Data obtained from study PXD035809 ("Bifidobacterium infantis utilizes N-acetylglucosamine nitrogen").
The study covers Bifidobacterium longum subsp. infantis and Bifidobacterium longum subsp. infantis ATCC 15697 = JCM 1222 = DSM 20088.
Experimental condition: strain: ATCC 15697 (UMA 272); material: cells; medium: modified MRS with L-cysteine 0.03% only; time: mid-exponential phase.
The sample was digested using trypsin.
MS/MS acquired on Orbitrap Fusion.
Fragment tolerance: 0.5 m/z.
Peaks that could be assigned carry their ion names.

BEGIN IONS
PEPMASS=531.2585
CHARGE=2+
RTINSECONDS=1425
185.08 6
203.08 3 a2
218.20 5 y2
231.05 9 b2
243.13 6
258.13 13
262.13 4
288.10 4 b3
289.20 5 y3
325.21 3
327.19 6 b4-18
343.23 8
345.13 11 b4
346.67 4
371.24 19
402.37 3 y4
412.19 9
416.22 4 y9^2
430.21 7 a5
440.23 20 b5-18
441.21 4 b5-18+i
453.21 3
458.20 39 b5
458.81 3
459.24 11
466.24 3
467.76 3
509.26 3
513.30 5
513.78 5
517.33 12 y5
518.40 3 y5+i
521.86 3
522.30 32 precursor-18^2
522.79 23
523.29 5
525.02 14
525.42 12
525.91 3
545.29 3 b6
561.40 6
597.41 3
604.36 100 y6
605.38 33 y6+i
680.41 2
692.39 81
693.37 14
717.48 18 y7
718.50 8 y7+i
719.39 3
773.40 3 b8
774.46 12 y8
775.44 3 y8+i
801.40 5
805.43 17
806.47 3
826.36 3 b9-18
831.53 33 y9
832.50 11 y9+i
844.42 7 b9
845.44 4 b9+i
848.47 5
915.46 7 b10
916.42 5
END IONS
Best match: DDGGLSDLAAK, probability 0.99
Modifications: none
Elemental formula: C43H72N12O19
Intensity explained: 57%
Backbone bonds with an ion: 9 of 10
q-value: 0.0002
Organism: Bifidobacterium longum
Precursor neutral mass: 1060.502 Da
Order not fixed by the main ion series: none